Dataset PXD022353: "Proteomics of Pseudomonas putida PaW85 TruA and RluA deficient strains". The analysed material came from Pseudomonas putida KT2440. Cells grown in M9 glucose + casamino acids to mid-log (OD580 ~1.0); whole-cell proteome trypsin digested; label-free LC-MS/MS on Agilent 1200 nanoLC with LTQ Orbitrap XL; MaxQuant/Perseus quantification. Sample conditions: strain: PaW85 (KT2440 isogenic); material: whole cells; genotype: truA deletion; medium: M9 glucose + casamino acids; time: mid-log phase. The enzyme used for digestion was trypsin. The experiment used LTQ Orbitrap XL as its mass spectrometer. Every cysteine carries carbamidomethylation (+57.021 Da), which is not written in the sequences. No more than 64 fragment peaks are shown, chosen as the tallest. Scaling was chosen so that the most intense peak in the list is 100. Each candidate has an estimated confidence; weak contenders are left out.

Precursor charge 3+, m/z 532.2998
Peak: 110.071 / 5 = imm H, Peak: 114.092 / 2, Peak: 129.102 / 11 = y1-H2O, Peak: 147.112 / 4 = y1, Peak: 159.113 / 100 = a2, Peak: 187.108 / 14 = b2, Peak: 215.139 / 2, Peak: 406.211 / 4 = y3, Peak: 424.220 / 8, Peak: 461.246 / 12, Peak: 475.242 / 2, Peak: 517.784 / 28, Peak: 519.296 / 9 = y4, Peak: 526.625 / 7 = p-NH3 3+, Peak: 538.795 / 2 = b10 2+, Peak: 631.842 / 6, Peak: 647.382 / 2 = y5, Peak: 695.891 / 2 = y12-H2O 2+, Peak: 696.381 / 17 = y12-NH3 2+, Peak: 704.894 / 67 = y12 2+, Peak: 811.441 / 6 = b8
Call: SVSGRLPNHKLCVK, strong
Modifications: only the fixed ones | Chemical formula: C68H119N23O19S | Mass error: +0.2 ppm | Intensity explained: 81% | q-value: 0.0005 | Protein match: Large ribosomal subunit protein uL30 (rpmD, Q88QL7) | Location: 11-24 | Neutral mass: 1593.878 Da | Residues whose order the peaks leave open: S1-V2, S3-N8, C12-V13